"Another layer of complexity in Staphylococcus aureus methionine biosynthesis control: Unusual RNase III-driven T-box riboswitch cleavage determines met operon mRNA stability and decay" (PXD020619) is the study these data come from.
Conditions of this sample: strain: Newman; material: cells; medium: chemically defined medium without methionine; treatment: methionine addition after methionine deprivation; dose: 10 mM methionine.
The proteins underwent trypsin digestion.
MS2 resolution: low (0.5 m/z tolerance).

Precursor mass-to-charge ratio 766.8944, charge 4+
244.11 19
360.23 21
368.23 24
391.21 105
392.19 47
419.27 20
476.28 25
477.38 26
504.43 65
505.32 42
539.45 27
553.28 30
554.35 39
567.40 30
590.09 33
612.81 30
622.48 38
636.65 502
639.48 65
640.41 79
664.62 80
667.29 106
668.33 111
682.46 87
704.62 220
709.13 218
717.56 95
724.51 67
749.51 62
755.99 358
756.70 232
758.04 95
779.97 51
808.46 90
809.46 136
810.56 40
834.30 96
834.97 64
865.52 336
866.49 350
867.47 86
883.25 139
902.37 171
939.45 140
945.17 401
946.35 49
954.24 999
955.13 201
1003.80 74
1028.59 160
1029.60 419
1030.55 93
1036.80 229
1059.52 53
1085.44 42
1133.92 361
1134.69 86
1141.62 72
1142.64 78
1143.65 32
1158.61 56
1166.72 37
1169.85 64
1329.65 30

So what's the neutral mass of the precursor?
3063.548 Da. Working: subtract the proton mass 1.00728 from the m/z, then multiply by 4.

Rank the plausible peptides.
TMQGFYAPYVPGWDTHGLPIEQALTK(+8)K(+8)
Chance of being right: 99%
Other contenders: none

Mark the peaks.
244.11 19 unknown
360.23 21 unknown
368.23 24 unknown
391.21 105 unknown
392.19 47 unknown
419.27 20 unknown
476.28 25 unknown
477.38 26 unknown
504.43 65 unknown
505.32 42 unknown
539.45 27 unknown
553.28 30 unknown
554.35 39 unknown
567.40 30 unknown
590.09 33 unknown
612.81 30 unknown
622.48 38 unknown
636.65 502 y17^3
639.48 65 unknown
640.41 79 unknown
664.62 80 unknown
667.29 106 unknown
668.33 111 unknown
682.46 87 unknown
704.62 220 y6
709.13 218 unknown
717.56 95 y13-H2O^2
724.51 67 unknown
749.51 62 unknown
755.99 358 y20^3
756.70 232 unknown
758.04 95 unknown
779.97 51 y21^3
808.46 90 unknown
809.46 136 unknown
810.56 40 unknown
834.30 96 y22^3
834.97 64 unknown
865.52 336 unknown
866.49 350 unknown
867.47 86 unknown
883.25 139 y23^3
902.37 171 y24^3
939.45 140 unknown
945.17 401 y25^3 or y17-H2O^2
946.35 49 unknown
954.24 999 y17^2
955.13 201 unknown
1003.80 74 y18^2
1028.59 160 unknown
1029.60 419 unknown
1030.55 93 unknown
1036.80 229 unknown
1059.52 53 b9
1085.44 42 unknown
1133.92 361 y20^2
1134.69 86 unknown
1141.62 72 b10-NH3
1142.64 78 unknown
1143.65 32 unknown
1158.61 56 b10
1166.72 37 unknown
1169.85 64 unknown
1329.65 30 unknown

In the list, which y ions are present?
y6, y17, y18, y20, y21, y22, y23 and y24.

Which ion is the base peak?
The m/z 954.24 peak is y17^2, meaning the last 17 residues (PGWDTHGLPIEQALTKK), charge 2+.